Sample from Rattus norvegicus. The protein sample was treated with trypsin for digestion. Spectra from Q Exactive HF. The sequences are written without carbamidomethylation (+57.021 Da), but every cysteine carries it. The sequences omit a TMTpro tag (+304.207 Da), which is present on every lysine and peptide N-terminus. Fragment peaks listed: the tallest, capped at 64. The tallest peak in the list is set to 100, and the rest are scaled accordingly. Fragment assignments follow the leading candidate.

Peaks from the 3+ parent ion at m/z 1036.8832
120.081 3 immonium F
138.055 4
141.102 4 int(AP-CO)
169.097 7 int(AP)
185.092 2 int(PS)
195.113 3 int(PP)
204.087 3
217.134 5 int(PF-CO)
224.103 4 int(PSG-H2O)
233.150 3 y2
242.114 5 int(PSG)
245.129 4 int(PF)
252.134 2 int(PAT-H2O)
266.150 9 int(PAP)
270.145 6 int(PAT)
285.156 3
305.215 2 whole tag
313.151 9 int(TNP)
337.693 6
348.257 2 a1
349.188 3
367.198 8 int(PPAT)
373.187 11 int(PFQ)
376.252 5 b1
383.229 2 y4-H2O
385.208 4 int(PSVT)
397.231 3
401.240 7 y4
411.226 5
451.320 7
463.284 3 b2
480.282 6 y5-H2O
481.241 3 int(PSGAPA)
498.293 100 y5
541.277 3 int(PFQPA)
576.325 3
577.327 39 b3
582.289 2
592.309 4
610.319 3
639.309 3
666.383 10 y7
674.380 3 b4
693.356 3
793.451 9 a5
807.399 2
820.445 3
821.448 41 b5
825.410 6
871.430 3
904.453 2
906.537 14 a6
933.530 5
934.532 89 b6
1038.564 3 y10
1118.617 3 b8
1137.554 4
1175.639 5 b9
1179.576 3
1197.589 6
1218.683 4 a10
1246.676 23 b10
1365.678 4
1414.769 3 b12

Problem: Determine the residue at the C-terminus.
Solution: Leucine or isoleucine, L/I.

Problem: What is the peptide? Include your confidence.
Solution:
1. ASNPFLPSGAPATGPSVTNPFQPAPPATL	secure, 99%

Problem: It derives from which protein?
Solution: Epsin-1 (Epn1, O88339), residues 499 to 527.